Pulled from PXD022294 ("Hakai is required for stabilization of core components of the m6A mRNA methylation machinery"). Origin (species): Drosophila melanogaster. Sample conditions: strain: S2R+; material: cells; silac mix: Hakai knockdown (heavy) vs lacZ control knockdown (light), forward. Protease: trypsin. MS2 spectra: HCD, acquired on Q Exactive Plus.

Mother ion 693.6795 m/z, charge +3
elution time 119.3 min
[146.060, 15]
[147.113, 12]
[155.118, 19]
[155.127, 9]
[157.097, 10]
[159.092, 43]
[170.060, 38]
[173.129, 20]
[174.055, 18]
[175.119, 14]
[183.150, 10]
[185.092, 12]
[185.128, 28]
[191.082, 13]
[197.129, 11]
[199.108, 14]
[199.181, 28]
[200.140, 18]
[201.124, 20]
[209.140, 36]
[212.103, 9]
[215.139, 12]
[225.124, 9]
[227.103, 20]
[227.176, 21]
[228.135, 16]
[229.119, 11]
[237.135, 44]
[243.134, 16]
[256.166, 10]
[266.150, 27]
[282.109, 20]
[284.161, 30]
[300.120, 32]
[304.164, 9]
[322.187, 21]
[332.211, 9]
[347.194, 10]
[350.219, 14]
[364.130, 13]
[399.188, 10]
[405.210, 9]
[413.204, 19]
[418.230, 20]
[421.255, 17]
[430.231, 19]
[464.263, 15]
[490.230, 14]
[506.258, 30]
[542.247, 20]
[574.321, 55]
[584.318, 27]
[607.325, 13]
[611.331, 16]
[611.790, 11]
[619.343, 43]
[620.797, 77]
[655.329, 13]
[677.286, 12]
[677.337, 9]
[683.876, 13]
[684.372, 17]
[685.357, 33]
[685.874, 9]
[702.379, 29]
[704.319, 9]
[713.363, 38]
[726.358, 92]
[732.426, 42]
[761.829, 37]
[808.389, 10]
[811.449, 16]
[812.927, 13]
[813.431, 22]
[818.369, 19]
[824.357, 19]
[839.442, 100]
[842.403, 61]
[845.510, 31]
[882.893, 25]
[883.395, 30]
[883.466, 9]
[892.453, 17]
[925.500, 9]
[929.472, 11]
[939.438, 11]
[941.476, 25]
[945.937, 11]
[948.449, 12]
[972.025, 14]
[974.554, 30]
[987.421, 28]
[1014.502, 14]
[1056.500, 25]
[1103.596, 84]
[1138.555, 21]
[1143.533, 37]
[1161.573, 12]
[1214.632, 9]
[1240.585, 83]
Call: HVINFDLPSDVEEYVHR[Label:13C(6)15N(4)]
Chance of being right: 0.99
Modified residues: a heavy SILAC label on R17
Monoisotopic mass: 2078.0097 Da
Precursor error: +3.4 ppm
Matched intensity: 40%
Backbone bonds with an ion: 15 of 16
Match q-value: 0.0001
Residues whose order the peaks leave open: H1-V2
Fragment annotation:
b7: 839.44
b6: 726.36
y10: 1240.59
y10++: 620.80
y6: 842.40
b2: 237.14
y5: 713.36
y9: 1143.53
a2: 209.14
internal-PSD: 300.12
y1: 185.13
y4: 584.32
y7: 941.48
y8: 1056.50
y2: 322.19
b10: 1138.56
internal-PSD-H2O: 282.11
internal-DLPS: 413.20
y3: 421.26
a7: 811.45
b5: 611.33
b4: 464.26
b3: 350.22
internal-INFD: 490.23
y10-H2O++: 611.79
b16-NH3++: 939.44
internal-PSDV: 399.19
y13++: 808.39
y11++: 677.34
b3-H2O: 332.21